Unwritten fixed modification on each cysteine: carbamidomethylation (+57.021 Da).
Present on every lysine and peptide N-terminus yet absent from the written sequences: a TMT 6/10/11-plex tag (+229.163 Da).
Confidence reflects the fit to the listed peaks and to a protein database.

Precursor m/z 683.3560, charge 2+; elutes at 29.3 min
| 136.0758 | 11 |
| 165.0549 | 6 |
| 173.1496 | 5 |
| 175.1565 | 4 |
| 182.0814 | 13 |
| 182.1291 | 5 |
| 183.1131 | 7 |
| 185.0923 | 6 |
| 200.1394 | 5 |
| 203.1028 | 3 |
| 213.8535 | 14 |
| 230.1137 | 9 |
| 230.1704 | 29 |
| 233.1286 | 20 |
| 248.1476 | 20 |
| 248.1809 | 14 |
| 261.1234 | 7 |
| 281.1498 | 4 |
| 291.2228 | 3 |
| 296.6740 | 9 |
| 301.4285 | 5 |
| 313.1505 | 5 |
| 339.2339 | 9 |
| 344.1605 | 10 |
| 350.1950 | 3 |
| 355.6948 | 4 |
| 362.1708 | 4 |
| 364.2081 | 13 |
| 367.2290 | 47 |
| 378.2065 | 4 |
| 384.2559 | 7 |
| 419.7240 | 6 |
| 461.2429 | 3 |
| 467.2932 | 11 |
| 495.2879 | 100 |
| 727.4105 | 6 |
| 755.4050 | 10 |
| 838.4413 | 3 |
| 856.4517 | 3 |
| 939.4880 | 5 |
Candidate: HQPYTTQVY
Estimated confidence: high
Calculated mass: 1364.6928 Da | Precursor error: +3.4 ppm | Cleavages seen: 6 of 8 | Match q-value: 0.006 | From protein: IgLON family member 5 (Iglon5, Q8HW98) | Residues: 118-126 | Protein's organism: Mus musculus | Observed mass: 1364.697 Da | Specificity: one end was not made by the enzyme | Stretches of unproven order: P3-Y4, T6-Q7
Fragment annotation: [(182.0814, "y1"), (281.1498, "y2"), (367.2290, "b1"), (495.2879, "b2"), (755.4050, "b4"), (378.2065, "b4 2+"), (856.4517, "b5"), (838.4413, "b5-H2O"), (419.7240, "b5-H2O 2+"), (939.4880, "b6-H2O"), (339.2339, "a1"), (467.2932, "a2"), (727.4105, "a4"), (185.0923, "TT-H2O internal"), (203.1028, "TT internal"), (230.1137, "TQ internal"), (233.1286, "PY-CO internal"), (261.1234, "PY internal"), (344.1605, "PYT-H2O internal"), (362.1708, "PYT internal"), (136.0758, "imm(Y)"), (230.1704, "whole tag")]

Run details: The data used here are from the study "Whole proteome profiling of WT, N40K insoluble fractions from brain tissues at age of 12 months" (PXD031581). Source species: Mus musculus. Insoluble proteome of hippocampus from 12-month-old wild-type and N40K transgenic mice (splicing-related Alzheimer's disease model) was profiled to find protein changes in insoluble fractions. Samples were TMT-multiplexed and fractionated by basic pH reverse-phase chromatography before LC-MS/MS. Proteolytic enzyme: trypsin. Recorded with HCD fragmentation (instrument: Q Exactive HF).